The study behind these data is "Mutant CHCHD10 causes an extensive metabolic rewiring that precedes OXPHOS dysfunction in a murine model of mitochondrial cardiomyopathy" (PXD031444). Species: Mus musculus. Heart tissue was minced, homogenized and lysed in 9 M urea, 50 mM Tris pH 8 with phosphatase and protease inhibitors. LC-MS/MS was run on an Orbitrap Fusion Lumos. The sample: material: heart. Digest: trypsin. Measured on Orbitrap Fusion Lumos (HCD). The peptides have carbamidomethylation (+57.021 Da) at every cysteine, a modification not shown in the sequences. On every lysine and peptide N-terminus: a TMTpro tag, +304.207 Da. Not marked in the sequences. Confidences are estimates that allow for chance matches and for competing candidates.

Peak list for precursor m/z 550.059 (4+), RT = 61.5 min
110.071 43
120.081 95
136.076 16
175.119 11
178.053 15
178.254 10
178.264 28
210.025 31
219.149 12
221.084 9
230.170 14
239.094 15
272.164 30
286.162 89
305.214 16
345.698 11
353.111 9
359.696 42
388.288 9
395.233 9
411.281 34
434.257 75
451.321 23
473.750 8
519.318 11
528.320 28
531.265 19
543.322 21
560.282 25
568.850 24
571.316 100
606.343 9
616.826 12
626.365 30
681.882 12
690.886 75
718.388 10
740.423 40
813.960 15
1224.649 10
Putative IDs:
- EHFVEDVTDTLKR	almost certain
PTMs: only the fixed ones; Calculated monoisotopic mass: 2196.2036 Da; Bond coverage: 9 of 12; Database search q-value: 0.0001; Organism: Mus musculus; Precursor neutral mass: 2196.207 Da
Fragment matches:
110.071 43 Imm-H
120.081 95 Imm-F
136.076 16 unknown
175.119 11 y1
178.053 15 unknown
178.254 10 unknown
178.264 28 unknown
210.025 31 unknown
219.149 12 unknown
221.084 9 unknown
230.170 14 unknown
239.094 15 unknown
272.164 30 unknown
286.162 89 b2 2+
305.214 16 cleaved tag
345.698 11 unknown
353.111 9 unknown
359.696 42 b3 2+
388.288 9 unknown
395.233 9 unknown
411.281 34 y4 2+
434.257 75 b1
451.321 23 unknown
473.750 8 b5 2+
519.318 11 y6 2+
528.320 28 unknown
531.265 19 b6 2+
543.322 21 a2
560.282 25 unknown
568.850 24 y7 2+
571.316 100 b2
606.343 9 unknown
616.826 12 unknown
626.365 30 y8 2+
681.882 12 y9-H2O 2+
690.886 75 y9 2+
718.388 10 b3
740.423 40 y10 2+
813.960 15 y11 2+
1224.649 10 unknown